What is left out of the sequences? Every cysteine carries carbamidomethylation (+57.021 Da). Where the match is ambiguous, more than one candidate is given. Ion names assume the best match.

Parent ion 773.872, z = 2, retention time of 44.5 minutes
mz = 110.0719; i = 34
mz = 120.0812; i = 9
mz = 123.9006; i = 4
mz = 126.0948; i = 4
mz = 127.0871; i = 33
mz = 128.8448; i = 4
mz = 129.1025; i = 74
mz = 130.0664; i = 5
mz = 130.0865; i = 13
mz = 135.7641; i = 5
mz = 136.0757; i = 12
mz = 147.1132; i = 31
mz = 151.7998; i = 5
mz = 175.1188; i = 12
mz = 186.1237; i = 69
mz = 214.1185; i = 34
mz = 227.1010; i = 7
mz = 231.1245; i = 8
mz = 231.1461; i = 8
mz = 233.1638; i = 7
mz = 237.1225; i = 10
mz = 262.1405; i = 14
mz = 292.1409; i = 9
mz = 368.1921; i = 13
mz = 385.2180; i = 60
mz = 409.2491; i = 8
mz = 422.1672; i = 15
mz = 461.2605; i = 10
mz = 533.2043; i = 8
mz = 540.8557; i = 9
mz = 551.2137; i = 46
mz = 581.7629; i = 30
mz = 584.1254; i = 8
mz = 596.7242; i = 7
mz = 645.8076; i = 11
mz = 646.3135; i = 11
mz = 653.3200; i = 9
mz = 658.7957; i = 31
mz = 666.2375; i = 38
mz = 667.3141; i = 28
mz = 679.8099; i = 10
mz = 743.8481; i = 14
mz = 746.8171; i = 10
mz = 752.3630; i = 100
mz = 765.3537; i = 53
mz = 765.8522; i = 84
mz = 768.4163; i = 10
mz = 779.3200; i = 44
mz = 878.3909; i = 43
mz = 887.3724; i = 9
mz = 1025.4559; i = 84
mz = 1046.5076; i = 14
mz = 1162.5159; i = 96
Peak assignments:
| m/z | ion |
|---|---|
| 147.1132 | y1 |
| 262.1405 | y2 |
| 422.1672 | y3 |
| 551.2137 | y4 |
| 666.2375 | y5 |
| 779.3200 | y6 |
| 878.3909 | y7 |
| 1025.4559 | y8 |
| 1162.5159 | y9 |
| 581.7629 | y9^2 |
| 645.8076 | y10^2 |
| 385.2180 | b3 |
| 768.4163 | b6 |
| 129.1025 | y1-H2O |
| 130.0865 | y1-NH3 |
| 533.2043 | y4-H2O |
| 368.1921 | b3-NH3 |
| 765.3537 | precursor-NH3^2 |
| 110.0719 | immonium H |
| 120.0812 | immonium F |
| 646.3135 | y10^2 iso1 |
| 765.8522 | precursor-NH3^2 iso1 |
Top candidate: [Carbamyl]-NVKHFVLDECDK
Reliability: fair
Alternatives: NVK[Carbamyl]HFVLDECDK - speculative
Too few site-determining ions to place the modification firmly.
Protein: ATP-dependent RNA helicase DDX39A (DDX39A, O00148) | Location: 188-199

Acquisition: The sample was sourced from Homo sapiens. Recorded for this sample: strain: LoVo. Protease: trypsin. Fragmentation = HCD.